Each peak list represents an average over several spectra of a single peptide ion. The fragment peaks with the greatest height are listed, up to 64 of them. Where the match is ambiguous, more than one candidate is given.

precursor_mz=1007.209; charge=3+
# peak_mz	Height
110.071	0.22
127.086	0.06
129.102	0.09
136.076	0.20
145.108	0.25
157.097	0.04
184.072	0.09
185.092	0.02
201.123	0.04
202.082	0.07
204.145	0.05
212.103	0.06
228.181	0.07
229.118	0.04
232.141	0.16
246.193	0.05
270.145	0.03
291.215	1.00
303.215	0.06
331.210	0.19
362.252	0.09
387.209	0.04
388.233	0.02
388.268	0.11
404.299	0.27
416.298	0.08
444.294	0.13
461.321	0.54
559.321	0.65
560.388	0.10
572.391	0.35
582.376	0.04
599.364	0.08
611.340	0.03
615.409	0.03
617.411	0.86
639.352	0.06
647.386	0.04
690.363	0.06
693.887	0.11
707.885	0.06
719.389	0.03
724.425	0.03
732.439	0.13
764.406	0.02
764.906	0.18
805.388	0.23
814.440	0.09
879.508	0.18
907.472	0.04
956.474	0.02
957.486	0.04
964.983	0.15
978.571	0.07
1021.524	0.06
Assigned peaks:
mz,ion
291.215,y(1) +K[iTRAQ4plex]
404.299,y(2) +L
461.321,y(3) +G
560.388,y(4) +V
617.411,y(5) +G
732.439,y(6) +D
879.508,y(7) +F
978.571,y(8) +V
232.141,b(1) +[iTRAQ4plex]-S
331.210,b(2) +V
444.294,b(3) +L
559.321,b(4) +D
690.363,b(5) +M
805.388,b(6) +D
639.352,b(9)^2+ +ISK[iTRAQ4plex]
707.885,b(10)^2+ +H
764.906,b(11)^2+ +N
814.440,b(12)^2+ +V
907.472,b(14)^2+ +GE
964.983,b(15)^2+ +D
1021.524,b(16)^2+ +L
956.474,b(15)-17^2+
204.145,a(1)
303.215,a(2)
416.298,a(3)
129.102,int(VG-28)
157.097,int(VG)
201.123,int(IS)
229.118,int(LD)
611.340,int(SK[iTRAQ4plex]HN)
110.071,Imm-H
145.108,intact tag
Leading candidate: [iTRAQ4plex]-SVLDMDISK[iTRAQ4plex]HNVGEDLVFDGVGLK[iTRAQ4plex]
Confidence in the match: high, 99%
Elemental formula: C125[13C]9H219N32[15N]3O41S
Calculated monoisotopic mass: 3018.6061 Da
Cleavages seen: 20 of 23
From protein: Aminopeptidase N (M1AAP, O96935)
Organism: Plasmodium falciparum
Order not fixed by the main ion series: I7-K9, G13-E14

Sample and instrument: Organism of origin: Plasmodium falciparum. For these spectra the fragmentation method was HCD.